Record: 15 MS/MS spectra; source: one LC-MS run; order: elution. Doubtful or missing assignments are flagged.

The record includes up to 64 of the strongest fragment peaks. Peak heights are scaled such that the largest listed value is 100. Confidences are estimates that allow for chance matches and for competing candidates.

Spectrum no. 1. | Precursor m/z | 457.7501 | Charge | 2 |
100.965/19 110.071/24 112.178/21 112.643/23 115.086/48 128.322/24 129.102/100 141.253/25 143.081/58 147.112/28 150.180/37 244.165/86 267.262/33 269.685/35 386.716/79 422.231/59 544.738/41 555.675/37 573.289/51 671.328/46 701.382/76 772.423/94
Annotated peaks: 147.112 [y1+] | 244.165 [y2+] | 573.289 [y5+] | 701.382 [y6+] | 772.423 [y7+] | 386.716 [y7++] | 422.231 [y8++] | 143.081 [b2+] | 671.328 [b7+] | 129.102 [y1-H2O+] | 115.086 [a2+]
Top candidate: AAAKEEAPK
Posterior probability: 0.99
Other candidates: none
Theoretical neutral mass: 913.4869 Da | Precursor error: -1.4 ppm | Neutral mass: 913.486 Da

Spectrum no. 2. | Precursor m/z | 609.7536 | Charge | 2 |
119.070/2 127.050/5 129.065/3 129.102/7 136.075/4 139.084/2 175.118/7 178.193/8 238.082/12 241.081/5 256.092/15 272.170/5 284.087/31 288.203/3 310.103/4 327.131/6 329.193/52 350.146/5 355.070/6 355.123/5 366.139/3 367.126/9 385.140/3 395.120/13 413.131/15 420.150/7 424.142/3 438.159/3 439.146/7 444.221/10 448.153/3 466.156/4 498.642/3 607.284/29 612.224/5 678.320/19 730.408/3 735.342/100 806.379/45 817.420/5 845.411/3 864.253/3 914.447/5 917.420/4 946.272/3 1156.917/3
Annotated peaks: 175.118 [y1+] | 272.170 [y2+] | 329.193 [y3+] | 444.221 [y4+] | 607.284 [y5+] | 678.320 [y6+] | 735.342 [y7+] | 806.379 [y8+] | 284.087 [b3+] | 413.131 [b4+] | 612.224 [b7+] | 395.120 [b4-H2O+] | 466.156 [b5-H2O+] | 127.050 [a2+] | 256.092 [a3+] | 129.065 [internal AG] | 136.075 [Y immonium]
Top candidate: D(-18.01)GEEAGAYDGPR
Posterior probability: 0.60
Other candidates: DGE(-18.01)EAGAYDGPR, 0.20; DGEE(-18.01)AGAYDGPR, 0.05
Same sequence; the site is what is uncertain.
Neutral mass: 1217.493 Da

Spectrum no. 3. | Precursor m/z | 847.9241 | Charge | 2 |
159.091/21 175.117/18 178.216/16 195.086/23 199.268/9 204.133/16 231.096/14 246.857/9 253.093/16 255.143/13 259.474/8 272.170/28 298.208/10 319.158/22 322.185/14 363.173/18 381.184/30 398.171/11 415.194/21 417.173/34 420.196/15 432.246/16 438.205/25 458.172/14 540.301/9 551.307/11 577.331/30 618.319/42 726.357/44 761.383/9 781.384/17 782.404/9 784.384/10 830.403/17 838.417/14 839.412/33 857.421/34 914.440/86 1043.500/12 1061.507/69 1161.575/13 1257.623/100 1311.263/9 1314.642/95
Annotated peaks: 175.117 [y1+] | 272.170 [y2+] | 857.421 [y7+] | 914.440 [y8+] | 1061.507 [y9+] | 1257.623 [y11+] | 1314.642 [y12+] | 726.357 [y13++] | 381.184 [b3+] | 438.205 [b4+] | 781.384 [b7+] | 838.417 [b8+] | 255.143 [y2-NH3+] | 1043.500 [y9-H2O+] | 363.173 [b3-H2O+] | 420.196 [b4-H2O+] | 839.412 [precursor-NH3++] | 195.086 [internal HG]
Top candidate: KDHGPVFGPC(+57.02)SQLPR
Posterior probability: 0.98
Other candidates: none
Theoretical neutral mass: 1693.8359 Da | Precursor error: -1.3 ppm | Neutral mass: 1693.834 Da

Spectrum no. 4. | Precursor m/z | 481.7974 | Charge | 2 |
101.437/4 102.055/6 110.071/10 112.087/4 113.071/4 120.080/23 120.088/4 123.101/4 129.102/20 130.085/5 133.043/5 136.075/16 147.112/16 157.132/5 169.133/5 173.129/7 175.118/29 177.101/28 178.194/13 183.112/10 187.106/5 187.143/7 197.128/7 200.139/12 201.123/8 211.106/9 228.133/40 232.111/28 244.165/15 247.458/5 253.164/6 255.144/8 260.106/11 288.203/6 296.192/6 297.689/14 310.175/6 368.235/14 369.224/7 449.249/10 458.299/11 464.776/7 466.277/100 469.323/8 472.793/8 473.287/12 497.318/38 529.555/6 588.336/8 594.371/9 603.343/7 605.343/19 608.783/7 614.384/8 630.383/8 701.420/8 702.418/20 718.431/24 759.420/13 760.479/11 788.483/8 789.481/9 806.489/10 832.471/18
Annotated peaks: 175.118 [y1+] | 369.224 [y3+] | 497.318 [y4+] | 310.175 [b3+] | 466.277 [b4+] | 594.371 [b5+] | 297.689 [b5++] | 788.483 [b7+] | 255.144 [y2-NH3+] | 449.249 [b4-NH3+] | 760.479 [a7+] | 472.793 [precursor-H2O++] | 473.287 [precursor-NH3++] | 112.087 [R-NH3 immonium]
Top candidate: D(-18.01)VIRKPPR
Posterior probability: 0.85
Other candidates: none
Theoretical neutral mass: 961.5821 Da | Precursor error: -2.0 ppm | Neutral mass: 961.580 Da

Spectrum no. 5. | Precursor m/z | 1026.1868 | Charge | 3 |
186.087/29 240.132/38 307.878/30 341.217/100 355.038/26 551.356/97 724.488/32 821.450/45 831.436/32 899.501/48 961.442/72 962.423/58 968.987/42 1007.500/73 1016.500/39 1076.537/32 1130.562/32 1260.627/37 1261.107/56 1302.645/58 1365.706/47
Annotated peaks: 341.217 [y3+] | 899.501 [y8+] | 1130.562 [y10+] | 1260.627 [y25++] | 186.087 [b2+] | 821.450 [b8+]
Top candidate: GQLEKPPAPNQAMVVAAAGDAC(+57.02)PPQHVPPK at M+1
Posterior probability: 0.60
Other candidates: none
Neutral mass: 3075.539 Da (M+1 peak)

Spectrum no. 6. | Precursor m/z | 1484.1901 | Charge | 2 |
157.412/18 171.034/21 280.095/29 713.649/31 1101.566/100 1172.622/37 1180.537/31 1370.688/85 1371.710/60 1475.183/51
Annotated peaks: 1101.566 [y9+] | 1172.622 [y10+] | 1370.688 [y12+] | 1180.537 [b10+] | 1475.183 [precursor-NH3++]
Top candidate: MPTFESEETKDTEAPTAPQNSQLTWK at M+1
Posterior probability: 0.60
Other candidates: none
Neutral mass: 2966.366 Da (M+1 peak)

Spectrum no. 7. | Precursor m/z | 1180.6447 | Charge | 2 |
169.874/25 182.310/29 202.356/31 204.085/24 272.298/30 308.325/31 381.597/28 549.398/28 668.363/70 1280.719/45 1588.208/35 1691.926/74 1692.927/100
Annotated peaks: 1280.719 [y11+] | 1691.926 [y15+] | 668.363 [b6+] | 1692.927 [y15+ isotope]
Top candidate: KPLVDDPGEKPSQPIEVLLER at M+1
Posterior probability: 0.60
Other candidates: none
Neutral mass: 2359.275 Da (M+1 peak)

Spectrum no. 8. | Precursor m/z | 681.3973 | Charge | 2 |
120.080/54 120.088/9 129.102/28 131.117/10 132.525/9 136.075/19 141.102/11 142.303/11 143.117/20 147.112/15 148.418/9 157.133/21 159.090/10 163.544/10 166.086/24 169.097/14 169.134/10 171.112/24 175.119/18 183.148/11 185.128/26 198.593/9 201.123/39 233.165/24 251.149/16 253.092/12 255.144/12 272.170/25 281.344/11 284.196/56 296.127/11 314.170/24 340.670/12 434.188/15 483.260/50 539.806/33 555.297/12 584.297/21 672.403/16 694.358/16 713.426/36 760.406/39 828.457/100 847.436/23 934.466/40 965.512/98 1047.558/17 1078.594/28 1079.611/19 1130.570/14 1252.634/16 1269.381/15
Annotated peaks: 175.119 [y1+] | 272.170 [y2+] | 713.426 [y6+] | 828.457 [y7+] | 965.512 [y8+] | 483.260 [y8++] | 1078.594 [y9+] | 539.806 [y9++] | 171.112 [b2+] | 284.196 [b3+] | 255.144 [y2-NH3+] | 143.117 [a2+] | 201.123 [internal SI] | 251.149 [internal LH] | 253.092 [internal HD]
Top candidate: GLLLHDSIQIPR
Posterior probability: 0.99
Other candidates: none
Theoretical neutral mass: 1360.7827 Da | Precursor error: -1.9 ppm | Neutral mass: 1360.780 Da

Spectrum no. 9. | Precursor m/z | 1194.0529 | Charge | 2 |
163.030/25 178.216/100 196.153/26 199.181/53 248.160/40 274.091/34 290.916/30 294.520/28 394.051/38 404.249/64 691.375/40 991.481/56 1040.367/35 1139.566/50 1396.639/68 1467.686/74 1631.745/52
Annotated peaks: 248.160 [y2+] | 404.249 [y4+] | 691.375 [y6+] | 1467.686 [y13+] | 991.481 [b9+] | 1396.639 [b12+] | 199.181 [a2+]
Top candidate: LITNDEAYAEEFGNETWGVTK
Posterior probability: 0.90
Other candidates: none
Theoretical neutral mass: 2386.0965 Da | Precursor error: -2.2 ppm | Neutral mass: 2386.091 Da

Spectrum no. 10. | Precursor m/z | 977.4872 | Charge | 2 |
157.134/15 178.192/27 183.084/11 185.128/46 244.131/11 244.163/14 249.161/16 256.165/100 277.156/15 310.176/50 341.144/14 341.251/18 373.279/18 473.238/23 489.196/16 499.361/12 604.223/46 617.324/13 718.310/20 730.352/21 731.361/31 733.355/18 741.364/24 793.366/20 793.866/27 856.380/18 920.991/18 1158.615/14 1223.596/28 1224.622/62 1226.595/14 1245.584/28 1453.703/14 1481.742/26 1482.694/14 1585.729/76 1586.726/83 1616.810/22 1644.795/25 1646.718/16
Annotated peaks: 310.176 [y2+] | 473.238 [y3+] | 730.352 [y5+] | 1223.596 [y10+] | 1585.729 [y13+] | 793.366 [y13++] | 185.128 [b2+] | 256.165 [b3+] | 617.324 [b6+] | 731.361 [b7+] | 1224.622 [b12+] | 1481.742 [b14+] | 1644.795 [b15+] | 157.134 [a2+] | 1616.810 [a15+] | 793.866 [y13++ isotope] | 1586.726 [y13+ isotope]
Top candidate: LAALPENPPAIDWAYYK and a sodium ion in place of a proton (+21.982 Da), position not fixed by the fragments
Posterior probability: 0.90
Other candidates: none
Neutral mass: 1952.960 Da

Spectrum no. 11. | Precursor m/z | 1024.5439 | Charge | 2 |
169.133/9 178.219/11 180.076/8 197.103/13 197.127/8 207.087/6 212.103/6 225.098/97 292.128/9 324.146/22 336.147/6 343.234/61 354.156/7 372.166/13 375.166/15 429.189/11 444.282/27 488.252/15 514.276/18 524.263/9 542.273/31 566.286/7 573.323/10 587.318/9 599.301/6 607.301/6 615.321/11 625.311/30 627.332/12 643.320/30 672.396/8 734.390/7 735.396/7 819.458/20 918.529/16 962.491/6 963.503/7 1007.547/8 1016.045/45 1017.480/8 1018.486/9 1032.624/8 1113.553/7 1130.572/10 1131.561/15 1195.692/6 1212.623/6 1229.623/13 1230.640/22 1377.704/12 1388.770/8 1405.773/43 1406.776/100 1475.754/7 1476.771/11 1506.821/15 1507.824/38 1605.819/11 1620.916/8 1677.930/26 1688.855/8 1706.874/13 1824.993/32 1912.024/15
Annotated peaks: 343.234 [y3+] | 444.282 [y4+] | 573.323 [y5+] | 672.396 [y6+] | 819.458 [y7+] | 918.529 [y8+] | 1405.773 [y12+] | 1506.821 [y13+] | 225.098 [b2+] | 372.166 [b3+] | 429.189 [b4+] | 542.273 [b5+] | 643.320 [b6+] | 1017.480 [b9+] | 1130.572 [b10+] | 1229.623 [b11+] | 615.321 [b11++] | 1475.754 [b13+] | 207.087 [b2-H2O+] | 354.156 [b3-H2O+] | 524.263 [b5-H2O+] | 625.311 [b6-H2O+] | 197.103 [a2+] | 514.276 [a5+] | 1016.045 [precursor-NH3++] | 169.133 [internal PV-CO] | 197.127 [internal PV] | 212.103 [internal PN] | 292.128 [internal SFG] | 375.166 [internal PNY] | 488.252 [internal PNYI] | 587.318 [internal PNYIV] | 734.390 [internal PNYIVF] | 1018.486 [b9+ isotope]
Top candidate: HSFGLTPNYIVFVETPVK
Posterior probability: 0.99
Other candidates: none
Theoretical neutral mass: 2047.0779 Da | Precursor error: -2.3 ppm | Neutral mass: 2047.073 Da

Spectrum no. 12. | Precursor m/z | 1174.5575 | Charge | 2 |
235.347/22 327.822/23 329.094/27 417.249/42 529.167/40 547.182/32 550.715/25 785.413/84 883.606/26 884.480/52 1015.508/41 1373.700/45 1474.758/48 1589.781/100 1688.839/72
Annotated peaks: 417.249 [y3+] | 785.413 [y7+] | 884.480 [y8+] | 1015.508 [y9+] | 1373.700 [y13+] | 1474.758 [y14+] | 1589.781 [y15+] | 1688.839 [y16+] | 547.182 [b5+] | 329.094 [b3-H2O+] | 529.167 [b5-H2O+]
Top candidate: EGC(+57.02)EAIVDTGTSLMVGPVDE(+14.02)VR
Posterior probability: 0.25
Other candidates: EGC(+57.02)EAIVDTGTSLMVGPVDEVR(+14.02), 0.10; EGC(+57.02)EAIVDTGTSLMVGPVD(+14.02)EVR, 0.05
Same sequence; the site is what is uncertain.
Neutral mass: 2347.100 Da

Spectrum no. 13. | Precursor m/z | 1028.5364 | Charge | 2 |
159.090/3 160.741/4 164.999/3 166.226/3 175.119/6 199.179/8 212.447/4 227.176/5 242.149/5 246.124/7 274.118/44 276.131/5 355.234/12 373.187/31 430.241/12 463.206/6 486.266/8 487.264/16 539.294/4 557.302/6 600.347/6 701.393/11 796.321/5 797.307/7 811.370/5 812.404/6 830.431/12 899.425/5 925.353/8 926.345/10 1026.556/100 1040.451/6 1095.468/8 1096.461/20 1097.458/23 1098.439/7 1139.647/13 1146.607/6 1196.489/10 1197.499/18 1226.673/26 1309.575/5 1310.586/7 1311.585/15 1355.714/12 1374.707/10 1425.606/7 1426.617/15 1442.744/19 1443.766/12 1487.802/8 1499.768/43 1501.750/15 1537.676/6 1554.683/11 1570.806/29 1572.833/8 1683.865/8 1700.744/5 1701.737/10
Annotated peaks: 175.119 [y1+] | 430.241 [y4+] | 487.264 [y5+] | 600.347 [y6+] | 701.393 [y7+] | 830.431 [y8+] | 1026.556 [y10+] | 1139.647 [y11+] | 1226.673 [y12+] | 1355.714 [y13+] | 1442.744 [y14+] | 1499.768 [y15+] | 1570.806 [y16+] | 274.118 [b2+] | 373.187 [b3+] | 486.266 [b4+] | 557.302 [b5+] | 539.294 [b5-H2O+] | 899.425 [b9-H2O+] | 246.124 [a2+] | 242.149 [internal LAG] | 159.090 [W immonium]
Top candidate: SWVLAGSESLPVETLGPASR
Posterior probability: 0.99
Other candidates: none
Theoretical neutral mass: 2055.0637 Da | Precursor error: -2.6 ppm | Neutral mass: 2055.058 Da

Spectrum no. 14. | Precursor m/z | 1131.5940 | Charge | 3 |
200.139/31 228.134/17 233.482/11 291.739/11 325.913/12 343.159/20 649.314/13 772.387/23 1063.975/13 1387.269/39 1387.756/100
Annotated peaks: 772.387 [y7+] | 1387.269 [y26++] | 228.134 [b2+] | 343.159 [b3+] | 200.139 [a2+]
Top candidate: NLDFEPLSTTALILEDRPANLPAKPAEEAQK at M+1
Posterior probability: 0.60
Other candidates: none
Neutral mass: 3391.760 Da (M+1 peak)

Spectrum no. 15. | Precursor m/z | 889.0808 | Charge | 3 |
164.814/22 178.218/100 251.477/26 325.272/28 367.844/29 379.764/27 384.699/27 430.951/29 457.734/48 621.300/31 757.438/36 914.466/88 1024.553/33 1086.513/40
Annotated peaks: nothing assigned
Top candidate: no peptide assigned
Neutral mass: 2664.221 Da

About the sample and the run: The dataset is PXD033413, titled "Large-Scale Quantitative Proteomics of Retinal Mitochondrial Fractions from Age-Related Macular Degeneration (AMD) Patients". The sample comes from Homo sapiens. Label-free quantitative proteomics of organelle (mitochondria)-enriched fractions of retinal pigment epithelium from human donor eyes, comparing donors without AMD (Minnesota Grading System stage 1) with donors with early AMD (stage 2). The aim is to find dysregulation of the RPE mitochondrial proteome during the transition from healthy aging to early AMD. enzyme=trypsin. Note that the instrument was Orbitrap Fusion Lumos.